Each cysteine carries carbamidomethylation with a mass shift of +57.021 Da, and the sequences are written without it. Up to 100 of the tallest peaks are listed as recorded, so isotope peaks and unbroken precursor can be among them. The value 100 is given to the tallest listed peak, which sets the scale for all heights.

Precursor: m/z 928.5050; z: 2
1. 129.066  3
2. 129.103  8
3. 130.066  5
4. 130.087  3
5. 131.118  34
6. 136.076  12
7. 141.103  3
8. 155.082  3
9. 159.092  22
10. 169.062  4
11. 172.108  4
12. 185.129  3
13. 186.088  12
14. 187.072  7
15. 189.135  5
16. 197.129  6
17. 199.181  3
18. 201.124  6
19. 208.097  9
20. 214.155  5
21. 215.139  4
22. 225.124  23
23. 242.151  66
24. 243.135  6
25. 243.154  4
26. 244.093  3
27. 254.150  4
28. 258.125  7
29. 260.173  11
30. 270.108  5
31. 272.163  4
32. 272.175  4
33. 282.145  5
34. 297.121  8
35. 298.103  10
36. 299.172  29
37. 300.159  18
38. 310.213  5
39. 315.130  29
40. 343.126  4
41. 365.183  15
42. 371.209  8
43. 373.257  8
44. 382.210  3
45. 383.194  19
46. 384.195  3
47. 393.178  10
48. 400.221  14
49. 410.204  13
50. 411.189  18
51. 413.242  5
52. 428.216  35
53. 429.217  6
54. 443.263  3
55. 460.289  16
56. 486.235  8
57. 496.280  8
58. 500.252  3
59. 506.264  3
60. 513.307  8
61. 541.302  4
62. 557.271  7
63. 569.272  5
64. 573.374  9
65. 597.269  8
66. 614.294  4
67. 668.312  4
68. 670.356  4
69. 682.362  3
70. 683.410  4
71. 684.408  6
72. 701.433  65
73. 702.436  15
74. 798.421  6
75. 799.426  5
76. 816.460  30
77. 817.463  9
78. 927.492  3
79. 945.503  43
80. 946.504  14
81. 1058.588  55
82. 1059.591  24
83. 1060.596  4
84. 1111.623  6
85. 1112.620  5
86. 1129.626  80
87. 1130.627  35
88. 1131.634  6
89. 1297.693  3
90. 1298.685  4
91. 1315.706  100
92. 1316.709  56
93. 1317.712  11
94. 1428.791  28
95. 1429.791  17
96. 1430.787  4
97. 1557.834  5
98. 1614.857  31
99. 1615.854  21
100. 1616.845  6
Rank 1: LQGEIWALEDQLSLAR[+14.0157]
Certainty: very likely
Molecular formula: C83H134N22O26 | Theoretical neutral mass: 1854.9840 Da | Mass error: +6.2 ppm | Matched intensity: 83% | Bond coverage: 14 of 15
Identified fragments: 159.092 is imm(W), 169.062 is internal GE-H2O, 172.108 is y1-NH3, 185.129 is internal AL, 186.088 is internal QG, 187.072 is internal GE, 189.135 is y1, 201.124 is internal LS, 214.155 is a2, 215.139 is internal EI-CO, 225.124 is b2-NH3, 242.151 is b2, 243.135 is internal EI, 243.154 is b2 isotope, 244.093 is internal DQ, 254.150 is internal SLA-H2O, 258.125 is internal WA, 260.173 is y2, 272.163 is internal SLA, 282.145 is b3-NH3, 297.121 is internal QGE-H2O, 299.172 is b3, 300.159 is internal GEI, 315.130 is internal QGE, 371.209 is internal IWA, 373.257 is y3, 400.221 is a4, 410.204 is b4-H2O, 411.189 is b4-NH3, 428.216 is b4, 429.217 is internal EIW, 443.263 is y4-NH3, 460.289 is y4, 486.235 is internal GEIW, 500.252 is internal EIWA, 513.307 is a5, 541.302 is b5, 573.374 is y5, 684.408 is y6-NH3, 701.433 is y6, 702.436 is y6 isotope, 798.421 is b7, 799.426 is b7 isotope, 816.460 is y7, 817.463 is y7 isotope, 945.503 is y8, 946.504 is y8 isotope, 1058.588 is y9, 1059.591 is y9 isotope, 1060.596 is y9 2nd isotope, 1111.623 is y10-H2O, 1112.620 is y10-H2O isotope, 1129.626 is y10, 1130.627 is y10 isotope, 1131.634 is y10 2nd isotope, 1297.693 is y11-H2O, 1298.685 is y11-NH3, 1315.706 is y11, 1316.709 is y11 isotope, 1317.712 is y11 2nd isotope, 1428.791 is y12, 1429.791 is y12 isotope, 1430.787 is y12 2nd isotope, 1557.834 is y13, 1614.857 is y14, 1615.854 is y14 isotope, 1616.845 is y14 2nd isotope

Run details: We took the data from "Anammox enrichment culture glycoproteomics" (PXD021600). Organisms in this study: Candidatus Kuenenia stuttgartensis and Candidatus Brocadia sapporoensis. Recorded for this sample: material: enrichment culture biomass. For digestion, trypsin was used. Precursors were fragmented using HCD; instrument: Q Exactive.